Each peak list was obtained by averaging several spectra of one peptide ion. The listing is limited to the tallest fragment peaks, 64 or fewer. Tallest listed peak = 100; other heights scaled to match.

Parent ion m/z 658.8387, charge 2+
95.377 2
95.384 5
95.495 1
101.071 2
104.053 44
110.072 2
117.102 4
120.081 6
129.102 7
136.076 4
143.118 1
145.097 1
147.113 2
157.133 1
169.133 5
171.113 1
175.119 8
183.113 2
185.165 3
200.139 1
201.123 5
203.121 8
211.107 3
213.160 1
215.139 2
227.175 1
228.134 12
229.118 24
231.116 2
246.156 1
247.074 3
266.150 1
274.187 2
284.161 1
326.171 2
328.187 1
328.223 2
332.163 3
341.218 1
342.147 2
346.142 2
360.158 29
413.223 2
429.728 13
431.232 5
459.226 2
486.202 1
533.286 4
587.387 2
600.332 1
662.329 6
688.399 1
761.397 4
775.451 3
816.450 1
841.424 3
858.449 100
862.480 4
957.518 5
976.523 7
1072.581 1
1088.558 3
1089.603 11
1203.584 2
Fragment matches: 175.119 y1 +R, 274.187 y2 +V, 533.286 y4 +C[Carbamidomethyl]V, 662.329 y5 +E, 761.397 y6 +V, 858.449 y7 +P, 429.728 y7 2+, 957.518 y8 +V, 1088.558 y9 +M, 1203.584 y10 +D, 229.118 b2 +LD, 360.158 b3 +M, 459.226 b4 +V, 841.424 y7-NH3, 211.107 b2-H2O, 342.147 b3-H2O, 201.123 a2, 332.163 a3, 431.232 a4, 203.121 MV-CO internal, 231.116 MV internal, 247.074 DM internal, 326.171 PVE internal, 346.142 DMV internal, 486.202 PVEC[Carbamidomethyl] internal, 104.053 imm M
Call: LDMVPVEC[Carbamidomethyl]VVR (confidence 99%)
Molecular formula: C56H97N15O17S2
Calculated monoisotopic mass: 1315.6628 Da
Bond coverage: 9 of 10
Protein: Phosphoribosylaminoimidazole-succinocarboxamide synthase (purC, P0A7D7)
Residues: 84-94

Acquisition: The origin of the sample is Escherichia coli. How were the ions fragmented? By HCD.